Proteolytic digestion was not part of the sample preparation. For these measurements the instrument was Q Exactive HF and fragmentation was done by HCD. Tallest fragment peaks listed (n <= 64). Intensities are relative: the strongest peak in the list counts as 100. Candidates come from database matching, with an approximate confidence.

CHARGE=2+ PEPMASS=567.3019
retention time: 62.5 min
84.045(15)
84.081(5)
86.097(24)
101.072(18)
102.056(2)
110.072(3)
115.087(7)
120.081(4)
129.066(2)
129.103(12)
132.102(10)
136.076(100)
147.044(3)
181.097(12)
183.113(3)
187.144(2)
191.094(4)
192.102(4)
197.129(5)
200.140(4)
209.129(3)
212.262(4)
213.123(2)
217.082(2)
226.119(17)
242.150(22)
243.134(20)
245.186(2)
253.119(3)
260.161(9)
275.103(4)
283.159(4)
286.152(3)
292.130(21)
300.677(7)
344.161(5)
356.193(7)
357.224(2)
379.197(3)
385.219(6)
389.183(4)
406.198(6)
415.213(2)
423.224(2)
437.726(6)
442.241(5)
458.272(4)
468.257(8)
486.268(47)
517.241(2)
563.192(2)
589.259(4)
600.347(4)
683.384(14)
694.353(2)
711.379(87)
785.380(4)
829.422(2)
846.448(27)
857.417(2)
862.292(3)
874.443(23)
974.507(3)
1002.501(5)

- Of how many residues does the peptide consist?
  Length: 9 residues.

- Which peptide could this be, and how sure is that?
    REVTPQYQL | 99%

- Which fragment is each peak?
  [(84.045, "E-H2O immonium"), (86.097, "L/I immonium"), (101.072, "Q immonium"), (102.056, "E immonium"), (132.102, "y1"), (136.076, "Y immonium"), (226.119, "internal PQ"), (242.150, "y2-H2O"), (243.134, "y2-NH3"), (260.161, "y2"), (283.159, "b5-H2O^2+"), (286.152, "b2"), (292.130, "internal QY"), (356.193, "b6^2+"), (357.224, "a3"), (385.219, "b3"), (389.183, "internal PQY"), (406.198, "y3-NH3"), (423.224, "y3"), (437.726, "b7^2+"), (458.272, "a4"), (468.257, "b4-H2O"), (486.268, "b4"), (517.241, "internal PQYQ"), (683.384, "a6"), (694.353, "b6-NH3"), (711.379, "b6"), (846.448, "a7"), (857.417, "b7-NH3"), (874.443, "b7"), (974.507, "a8"), (1002.501, "b8")]

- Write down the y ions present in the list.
  y1, y2 and y3.